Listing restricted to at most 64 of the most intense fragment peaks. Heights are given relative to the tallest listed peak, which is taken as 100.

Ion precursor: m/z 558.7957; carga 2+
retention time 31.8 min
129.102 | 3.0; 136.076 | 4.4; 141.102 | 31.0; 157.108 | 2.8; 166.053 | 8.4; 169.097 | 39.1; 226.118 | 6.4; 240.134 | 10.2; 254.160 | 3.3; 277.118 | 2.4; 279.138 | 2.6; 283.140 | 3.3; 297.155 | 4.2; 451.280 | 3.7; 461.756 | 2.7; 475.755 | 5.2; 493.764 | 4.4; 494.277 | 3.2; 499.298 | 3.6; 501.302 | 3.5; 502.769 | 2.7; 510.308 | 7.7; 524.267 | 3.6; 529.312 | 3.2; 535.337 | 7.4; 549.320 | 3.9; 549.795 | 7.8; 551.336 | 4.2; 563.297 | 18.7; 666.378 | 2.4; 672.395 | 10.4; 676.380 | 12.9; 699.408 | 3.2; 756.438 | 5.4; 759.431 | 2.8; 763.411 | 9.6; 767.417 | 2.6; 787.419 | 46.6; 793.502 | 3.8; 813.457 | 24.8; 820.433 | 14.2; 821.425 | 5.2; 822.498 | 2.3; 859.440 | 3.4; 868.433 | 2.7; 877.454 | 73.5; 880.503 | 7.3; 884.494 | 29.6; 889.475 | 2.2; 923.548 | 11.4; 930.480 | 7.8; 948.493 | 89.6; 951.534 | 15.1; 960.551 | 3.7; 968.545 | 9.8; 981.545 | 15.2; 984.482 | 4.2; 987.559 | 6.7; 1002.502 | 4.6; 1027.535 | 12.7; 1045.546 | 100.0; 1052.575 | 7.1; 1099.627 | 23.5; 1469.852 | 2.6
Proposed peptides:
- APAGGSLGRALM(+15.99) 0.99
Modifications: oxidation on M12 | Share of listed intensity explained: 70% | Source protein: Large subunit GTPase 1 homolog (LSG1, Q9H089) | Protein positions: 6-17 | Organism: Homo sapiens | Observed mass: 1115.577 Da | Stretches of unproven order: G8-R9
Peak labels: y11 (1045.546), y10 (948.493), y9 (877.454), b2 (169.097), a2 (141.102), y10-CH4SO (884.494), y9-CH4SO (813.457), y5 (563.297), y11-CH4SO (981.545), b11 (951.534), y8 (820.433), y6 (676.380), y11-H2O (1027.535), b3 (240.134), y7 (763.411), y1 (166.053), y10-H2O (930.480), int. PAG (226.118), y8-CH4SO (756.438), b10-NH3 (821.425), b4 (297.155), y5-CH4SO (499.298), y9-H2O (859.440), int. PAGG (283.140), b9 (767.417), y2 (279.138)

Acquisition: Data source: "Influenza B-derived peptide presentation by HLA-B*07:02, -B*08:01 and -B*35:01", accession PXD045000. The sample was taken from Homo sapiens. Experimental condition: strain: C1R.B*07:02; material: B-lymphoblastoid cells; genotype: transfected with HLA-B*07:02; treatment: uninfected; extract: HLA class I peptides immunopurified with W6/32 antibody; fraction: pool 7. These peptides were analyzed without prior protease digestion. Acquired on Q Exactive.